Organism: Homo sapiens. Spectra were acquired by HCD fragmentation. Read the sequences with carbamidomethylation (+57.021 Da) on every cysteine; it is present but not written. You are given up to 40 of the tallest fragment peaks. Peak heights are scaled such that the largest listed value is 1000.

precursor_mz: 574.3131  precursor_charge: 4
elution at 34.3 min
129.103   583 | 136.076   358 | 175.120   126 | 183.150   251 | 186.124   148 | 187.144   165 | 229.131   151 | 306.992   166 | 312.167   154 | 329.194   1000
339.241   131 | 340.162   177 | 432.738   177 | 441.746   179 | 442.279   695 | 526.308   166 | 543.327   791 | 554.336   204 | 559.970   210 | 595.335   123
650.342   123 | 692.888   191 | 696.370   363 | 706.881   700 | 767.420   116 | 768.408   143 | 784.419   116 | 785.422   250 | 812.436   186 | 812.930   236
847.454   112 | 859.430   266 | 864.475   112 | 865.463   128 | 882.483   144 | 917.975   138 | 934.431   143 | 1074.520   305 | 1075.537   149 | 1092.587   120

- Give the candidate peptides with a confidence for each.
  #1 KPLQGDGYSGAKPIPGGQTIGPR [0.99]

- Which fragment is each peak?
  136.076 = Y immonium; 175.120 = y1; 312.167 = y3-17; 329.194 = y3; 339.241 = b3; 340.162 = internal PGGQ; 432.738 = y9-18^2+; 441.746 = y9^2+; 442.279 = y4; 543.327 = y5; 650.342 = b13^2+; 696.370 = b7; 706.881 = b14^2+; 767.420 = y8-18; 768.408 = y8-17; 785.422 = y8; 812.436 = b17^2+; 812.930 = b17^2+ 13C; 859.430 = b8; 864.475 = y9-18; 865.463 = y9-17; 882.483 = y9; 917.975 = b19-18^2+; 1074.520 = b11

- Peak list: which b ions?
  b3, b7, b8, b11, b13, b14 and b17.

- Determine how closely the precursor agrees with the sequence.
  Calc. m/z 574.3117, error +2.4 ppm.

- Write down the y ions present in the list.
  y1, y3, y4, y5, y8 and y9.

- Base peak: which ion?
  You are looking at y3 at m/z 329.194, which corresponds to the last 3 residues (GPR), charge 1+.